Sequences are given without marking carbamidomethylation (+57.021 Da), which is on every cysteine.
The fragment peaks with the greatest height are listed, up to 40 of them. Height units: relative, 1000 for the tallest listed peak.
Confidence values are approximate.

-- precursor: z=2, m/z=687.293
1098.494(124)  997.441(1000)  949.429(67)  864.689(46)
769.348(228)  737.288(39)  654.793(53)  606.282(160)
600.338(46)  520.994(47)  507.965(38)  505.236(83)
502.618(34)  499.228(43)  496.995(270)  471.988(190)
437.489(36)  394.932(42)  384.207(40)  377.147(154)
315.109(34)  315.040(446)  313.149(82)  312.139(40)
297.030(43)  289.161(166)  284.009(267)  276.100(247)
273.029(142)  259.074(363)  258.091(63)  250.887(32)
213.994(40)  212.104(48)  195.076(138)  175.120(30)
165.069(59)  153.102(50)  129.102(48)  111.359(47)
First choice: M[+15.9949]QTPMYTSENR [99%]
Modified residues: oxidation on M1 | Calculated mass: 1372.5751 Da | Protein: Factor associated with metabolism and energy (CCDC198, Q9NVL8) | Residues: 138-148 | Species: Homo sapiens | Residues whose order the peaks leave open: M1-Q2, P4-M5, S8-E9
Matched peaks: y1 +R = 175.12 | y2 +N = 289.16 | y4 +SE = 505.24 | y5 +T = 606.28 | y6 +Y = 769.35 | y8 +PM = 997.44 | y8^2 = 499.23 | y9 +T = 1098.49 | b2 +M[+15.9949]Q = 276.10 | b3 +T = 377.15 | b2-CH4SO = 212.10 | b2-H2O = 258.09 | b2-NH3 = 259.07 | b3-CH4SO = 313.15

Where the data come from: The biological source of the sample is Homo sapiens. The peptides come from proteins digested with trypsin. How were the ions fragmented? By HCD.